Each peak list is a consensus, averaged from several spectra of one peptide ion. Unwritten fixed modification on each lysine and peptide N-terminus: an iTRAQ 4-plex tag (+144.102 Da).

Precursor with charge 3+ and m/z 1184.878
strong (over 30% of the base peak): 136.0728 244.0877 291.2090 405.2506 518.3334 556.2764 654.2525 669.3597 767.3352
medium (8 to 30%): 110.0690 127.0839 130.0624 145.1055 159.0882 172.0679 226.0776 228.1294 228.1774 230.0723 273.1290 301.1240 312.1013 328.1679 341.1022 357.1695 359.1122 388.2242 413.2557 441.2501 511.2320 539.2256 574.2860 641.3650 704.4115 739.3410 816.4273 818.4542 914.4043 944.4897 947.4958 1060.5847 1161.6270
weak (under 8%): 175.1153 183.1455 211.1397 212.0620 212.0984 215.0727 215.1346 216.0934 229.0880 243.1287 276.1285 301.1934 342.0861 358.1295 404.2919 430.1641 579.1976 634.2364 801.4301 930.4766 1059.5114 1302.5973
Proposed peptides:
  S[+79.9663]NIDIFQDNEIYGDNENWTLENWINK | 0.99
Modified residues: phosphorylation on S1
Formula: C149[13C]6H227N38[15N]2O54P
Explained intensity: 84%
Order taken from the database: N2-I3, Q7-W18
Fragment ions: {"136.0728": "Y immonium", "145.1055": "tag ion", "159.0882": "W immonium", "215.1346": "int. TL", "216.0934": "int. QD-CO", "228.1294": "int. NI", "230.0723": "int. DN", "243.1287": "int. EI", "244.0877": "int. QD", "273.1290": "int. NW-CO", "276.1285": "int. FQ", "291.2090": "y1", "301.1240": "int. NW", "312.1013": "b1", "328.1679": "b2-H3PO4", "341.1022": "int. DNE-H2O", "357.1695": "int. NEI", "358.1295": "int. QDN", "359.1122": "int. DNE", "388.2242": "y2-NH3", "405.2506": "y2", "430.1641": "int. ENW", "441.2501": "b3-H3PO4", "511.2320": "a3", "518.3334": "y3", "539.2256": "b3", "556.2764": "b4-H3PO4", "654.2525": "b4", "669.3597": "b5-H3PO4", "704.4115": "y4", "739.3410": "a5", "767.3352": "b5", "801.4301": "y5-NH3", "816.4273": "b6-H3PO4", "818.4542": "y5", "914.4043": "b6", "930.4766": "y6-NH3", "944.4897": "b7-H3PO4", "947.4958": "y6", "1059.5114": "b8-H3PO4", "1060.5847": "y7", "1161.6270": "y8", "1302.5973": "b10-H3PO4"}

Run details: Species of origin: Plasmodium falciparum. Fragmentation by HCD.